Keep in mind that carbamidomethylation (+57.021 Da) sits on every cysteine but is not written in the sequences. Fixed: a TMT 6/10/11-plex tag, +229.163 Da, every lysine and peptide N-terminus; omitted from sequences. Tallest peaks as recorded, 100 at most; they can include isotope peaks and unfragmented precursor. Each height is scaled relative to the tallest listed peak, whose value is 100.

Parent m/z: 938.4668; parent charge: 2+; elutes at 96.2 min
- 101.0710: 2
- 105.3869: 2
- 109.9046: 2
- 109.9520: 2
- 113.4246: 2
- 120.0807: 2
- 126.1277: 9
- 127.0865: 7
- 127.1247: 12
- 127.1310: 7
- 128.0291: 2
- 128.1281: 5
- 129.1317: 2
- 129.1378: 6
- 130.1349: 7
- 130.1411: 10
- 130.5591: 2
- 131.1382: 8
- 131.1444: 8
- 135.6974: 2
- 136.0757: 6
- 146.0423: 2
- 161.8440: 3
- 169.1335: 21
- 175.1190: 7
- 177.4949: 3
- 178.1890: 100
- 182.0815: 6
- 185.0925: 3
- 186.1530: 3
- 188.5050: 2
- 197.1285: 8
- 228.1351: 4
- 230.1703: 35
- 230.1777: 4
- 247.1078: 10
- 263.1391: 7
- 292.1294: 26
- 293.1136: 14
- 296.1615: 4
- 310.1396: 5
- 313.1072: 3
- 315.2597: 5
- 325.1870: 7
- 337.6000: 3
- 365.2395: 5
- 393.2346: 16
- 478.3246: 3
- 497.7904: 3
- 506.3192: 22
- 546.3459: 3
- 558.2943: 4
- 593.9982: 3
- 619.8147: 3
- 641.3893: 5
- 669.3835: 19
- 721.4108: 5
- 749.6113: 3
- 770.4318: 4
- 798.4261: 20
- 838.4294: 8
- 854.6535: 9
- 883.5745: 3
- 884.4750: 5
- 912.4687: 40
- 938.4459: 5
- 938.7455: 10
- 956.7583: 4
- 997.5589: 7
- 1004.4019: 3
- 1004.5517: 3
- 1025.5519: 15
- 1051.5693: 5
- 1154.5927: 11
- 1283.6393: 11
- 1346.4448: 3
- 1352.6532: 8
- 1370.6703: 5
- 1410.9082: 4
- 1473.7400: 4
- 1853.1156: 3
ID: YLYENLEESPVQY (prob. 99%)
Formula: C84[13C]4H127N16[15N]O28
Intensity explained: 55%
Bonds covered: 11 of 12
Species: Homo sapiens
Neutral mass: 1874.919 Da
Cleavage: one end was not made by the enzyme
Order not fixed by the main ion series: P10-V11
Ions assigned: 182.0815 -> y1, 310.1396 -> y2, 393.2346 -> b1, 506.3192 -> b2, 669.3835 -> b3, 798.4261 -> b4, 912.4687 -> b5, 1025.5519 -> b6, 1154.5927 -> b7, 1283.6393 -> b8, 1370.6703 -> b9, 292.1294 -> y2-H2O, 293.1136 -> y2-NH3, 1352.6532 -> b9-H2O, 365.2395 -> a1, 478.3246 -> a2, 641.3893 -> a3, 770.4318 -> a4, 884.4750 -> a5, 997.5589 -> a6, 325.1870 -> internal PVQ, 101.0710 -> Q immonium, 136.0757 -> Y immonium, 230.1703 -> cleaved tag, 126.1277 -> reporter, 127.1247 -> reporter, 127.1310 -> reporter, 128.1281 -> reporter, 129.1317 -> reporter, 129.1378 -> reporter, 130.1349 -> reporter, 130.1411 -> reporter, 131.1382 -> reporter, 131.1444 -> reporter

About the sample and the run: The sample material stems from Homo sapiens. Cleaved with trypsin. The fragmentation method was HCD, and the measurements were made on Q Exactive.